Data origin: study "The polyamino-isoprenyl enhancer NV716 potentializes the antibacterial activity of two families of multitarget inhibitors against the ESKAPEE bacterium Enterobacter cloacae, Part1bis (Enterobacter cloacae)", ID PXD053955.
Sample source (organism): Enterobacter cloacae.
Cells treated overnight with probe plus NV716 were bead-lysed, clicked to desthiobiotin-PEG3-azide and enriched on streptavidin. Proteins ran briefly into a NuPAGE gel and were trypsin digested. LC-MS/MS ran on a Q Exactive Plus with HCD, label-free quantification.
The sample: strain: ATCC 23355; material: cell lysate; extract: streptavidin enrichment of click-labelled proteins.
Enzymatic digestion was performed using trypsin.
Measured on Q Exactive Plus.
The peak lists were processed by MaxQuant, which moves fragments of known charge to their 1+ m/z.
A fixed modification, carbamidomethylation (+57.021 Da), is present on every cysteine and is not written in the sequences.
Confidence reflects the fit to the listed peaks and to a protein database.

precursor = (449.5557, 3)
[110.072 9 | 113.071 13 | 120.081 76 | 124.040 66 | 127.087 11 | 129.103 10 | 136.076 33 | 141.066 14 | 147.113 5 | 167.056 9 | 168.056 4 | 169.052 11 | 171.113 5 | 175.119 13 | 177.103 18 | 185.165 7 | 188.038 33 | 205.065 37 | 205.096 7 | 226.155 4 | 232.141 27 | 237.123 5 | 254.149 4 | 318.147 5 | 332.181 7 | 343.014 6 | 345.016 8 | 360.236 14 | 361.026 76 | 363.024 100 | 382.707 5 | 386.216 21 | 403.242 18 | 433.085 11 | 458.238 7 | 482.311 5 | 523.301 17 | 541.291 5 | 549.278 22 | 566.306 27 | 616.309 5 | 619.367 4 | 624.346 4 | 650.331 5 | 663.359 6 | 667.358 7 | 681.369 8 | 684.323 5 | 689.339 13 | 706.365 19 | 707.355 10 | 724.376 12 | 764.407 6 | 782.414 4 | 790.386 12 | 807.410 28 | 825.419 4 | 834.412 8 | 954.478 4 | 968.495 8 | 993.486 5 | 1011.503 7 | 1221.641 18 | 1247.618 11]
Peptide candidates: {"GM[Oxidation]LGFTGTYK[Carbamyl]GR": "90%"}
Mods: oxidation on M2 and carbamylation on K10 | Formula: C58H91N17O18S | Calculated mass: 1345.6449 Da | Bonds covered: 9 of 11 | Species: Enterobacter cloacae | Neutral mass: 1345.645 Da
Fragment annotation:
immonium F	120.08
b2	205.07
immonium Y	136.08
y7-H2O	807.41
y4	566.31
y2	232.14
y4-NH3	549.28
y3-NH3	386.22
y6-H2O	706.37
y3	403.24
b2-CH4SO	141.07
y1	175.12
y6	724.38
y6-NH3	707.36
b5-CH4SO	458.24
y9-H2O	1011.50
y5	667.36
b7-CH4SO	616.31
y5-NH3	650.33
b3	318.15
y7	825.42
b3-CH4SO	254.15
y8-H2O	954.48